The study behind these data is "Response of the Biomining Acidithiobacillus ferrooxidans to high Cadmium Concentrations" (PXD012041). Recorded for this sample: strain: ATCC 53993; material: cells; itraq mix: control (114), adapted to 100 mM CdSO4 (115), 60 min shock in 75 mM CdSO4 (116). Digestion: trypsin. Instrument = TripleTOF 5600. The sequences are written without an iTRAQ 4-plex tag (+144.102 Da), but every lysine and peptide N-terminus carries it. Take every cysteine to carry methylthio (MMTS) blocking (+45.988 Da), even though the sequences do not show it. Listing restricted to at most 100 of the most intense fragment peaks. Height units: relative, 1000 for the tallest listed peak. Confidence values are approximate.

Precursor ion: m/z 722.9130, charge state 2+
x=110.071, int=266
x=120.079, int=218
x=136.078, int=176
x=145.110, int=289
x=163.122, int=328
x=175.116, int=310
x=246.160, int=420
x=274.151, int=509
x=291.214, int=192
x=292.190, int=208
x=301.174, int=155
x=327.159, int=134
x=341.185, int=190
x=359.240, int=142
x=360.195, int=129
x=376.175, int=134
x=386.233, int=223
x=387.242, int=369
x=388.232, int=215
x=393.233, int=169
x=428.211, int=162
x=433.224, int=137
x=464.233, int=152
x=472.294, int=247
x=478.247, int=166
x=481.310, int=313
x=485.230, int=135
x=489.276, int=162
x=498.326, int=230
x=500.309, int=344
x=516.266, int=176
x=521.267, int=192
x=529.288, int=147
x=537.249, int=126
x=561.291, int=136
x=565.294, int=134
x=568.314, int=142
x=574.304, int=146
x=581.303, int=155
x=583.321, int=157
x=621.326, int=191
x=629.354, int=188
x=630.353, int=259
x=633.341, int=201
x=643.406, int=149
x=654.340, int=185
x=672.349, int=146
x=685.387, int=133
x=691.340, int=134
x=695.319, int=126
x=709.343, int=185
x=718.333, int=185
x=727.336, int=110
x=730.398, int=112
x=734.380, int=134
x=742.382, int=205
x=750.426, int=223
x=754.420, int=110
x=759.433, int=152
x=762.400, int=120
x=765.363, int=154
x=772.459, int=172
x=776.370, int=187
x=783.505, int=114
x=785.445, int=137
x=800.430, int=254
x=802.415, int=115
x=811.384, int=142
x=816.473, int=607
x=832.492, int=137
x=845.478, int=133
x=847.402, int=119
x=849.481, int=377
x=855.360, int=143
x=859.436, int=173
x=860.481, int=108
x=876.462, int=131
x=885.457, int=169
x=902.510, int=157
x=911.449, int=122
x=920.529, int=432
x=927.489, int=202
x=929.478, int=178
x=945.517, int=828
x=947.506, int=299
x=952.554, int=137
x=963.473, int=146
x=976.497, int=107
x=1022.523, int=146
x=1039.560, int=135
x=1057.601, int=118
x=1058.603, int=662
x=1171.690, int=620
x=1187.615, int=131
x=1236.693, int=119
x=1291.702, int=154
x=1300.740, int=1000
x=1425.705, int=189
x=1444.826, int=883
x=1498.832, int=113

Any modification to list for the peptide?
No reportable modification.

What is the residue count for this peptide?
A total of 11 residues.

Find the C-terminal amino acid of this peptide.
Arginine [R].

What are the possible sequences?
EIIEGNFPLLR 99%

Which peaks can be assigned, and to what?
175.12 (y1); 816.47 (y7); 945.52 (y8); 1058.60 (y9); 1171.69 (y10); 274.15 (b1); 387.24 (b2); 629.35 (b4); 800.43 (b6); 947.51 (b7); 481.31 (y4-NH3); 927.49 (y8-H2O); 929.48 (b7-H2O); 246.16 (a1); 359.24 (a2); 1444.83 (precursor); 120.08 (imm F); 145.11 (tag ion)